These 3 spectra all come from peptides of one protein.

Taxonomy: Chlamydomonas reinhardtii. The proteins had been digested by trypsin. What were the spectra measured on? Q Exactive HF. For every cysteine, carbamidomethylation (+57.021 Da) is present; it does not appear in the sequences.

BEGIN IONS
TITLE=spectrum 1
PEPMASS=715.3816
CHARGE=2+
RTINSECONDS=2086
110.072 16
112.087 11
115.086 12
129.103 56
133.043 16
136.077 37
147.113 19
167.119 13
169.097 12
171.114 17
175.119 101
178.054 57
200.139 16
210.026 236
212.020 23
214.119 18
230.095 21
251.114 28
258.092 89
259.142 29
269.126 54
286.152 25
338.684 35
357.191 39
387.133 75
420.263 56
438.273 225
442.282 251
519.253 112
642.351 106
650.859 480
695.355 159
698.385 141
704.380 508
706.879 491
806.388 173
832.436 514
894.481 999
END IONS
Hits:
  ERAQLGAPAPYTR (99%)
Fragment matches: y1 175.12; y6 704.38; y8 832.44; y12²⁺ 650.86; b2 286.15; b3 357.19; b9 894.48; y2-NH3 259.14; y4-NH3 519.25; y12-NH3²⁺ 642.35; b2-NH3 269.13; precursor-NH3²⁺ 706.88; internal AP 169.10; internal LG 171.11; R-NH3 immonium 112.09; Y immonium 136.08

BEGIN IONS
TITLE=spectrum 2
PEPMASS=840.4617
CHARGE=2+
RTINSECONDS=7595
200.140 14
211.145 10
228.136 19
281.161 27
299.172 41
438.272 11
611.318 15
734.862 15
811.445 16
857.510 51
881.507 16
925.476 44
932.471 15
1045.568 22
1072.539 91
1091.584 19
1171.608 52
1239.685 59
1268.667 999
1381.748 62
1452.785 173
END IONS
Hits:
  QVALPVFNSLATTYR (99%)
Fragment matches: y5 611.32; y7 811.45; y8 925.48; y9 1072.54; y10 1171.61; y11 1268.67; y12 1381.75; y13 1452.79; b2 228.14; b3 299.17; b3-H2O 281.16; a2 200.14; internal LP 211.15

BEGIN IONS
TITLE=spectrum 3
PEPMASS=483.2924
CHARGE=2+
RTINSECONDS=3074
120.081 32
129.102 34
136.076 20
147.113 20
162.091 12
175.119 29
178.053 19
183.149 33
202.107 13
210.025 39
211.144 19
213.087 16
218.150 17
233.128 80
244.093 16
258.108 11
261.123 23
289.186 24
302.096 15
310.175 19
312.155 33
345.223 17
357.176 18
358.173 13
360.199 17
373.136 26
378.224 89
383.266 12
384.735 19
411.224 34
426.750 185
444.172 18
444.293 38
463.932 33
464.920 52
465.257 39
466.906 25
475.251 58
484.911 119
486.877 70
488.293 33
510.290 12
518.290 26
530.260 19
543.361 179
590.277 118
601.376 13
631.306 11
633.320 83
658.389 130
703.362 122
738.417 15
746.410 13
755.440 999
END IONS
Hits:
  LPPDVVVAR (99%)
Fragment matches: y1 175.12; y3 345.22; y4 444.29; y5 543.36; y6 658.39; y7 755.44; y7²⁺ 378.22; y8²⁺ 426.75; b2 211.14; y7-NH3 738.42; a2 183.15; internal PD 213.09; internal PDV 312.16; internal PDVV 411.22; internal PDVVV 510.29

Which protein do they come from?
Cytochrome b-c1 complex subunit 7 (CHLRE_06g262700v5, A8HX89).

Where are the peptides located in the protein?
QVALPVFNSLATTYR (7-21), LPPDVVVAR (54-62), ERAQLGAPAPYTR (107-119).

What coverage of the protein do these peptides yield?
The peptides include 37 of the 123 residues of the protein (30%).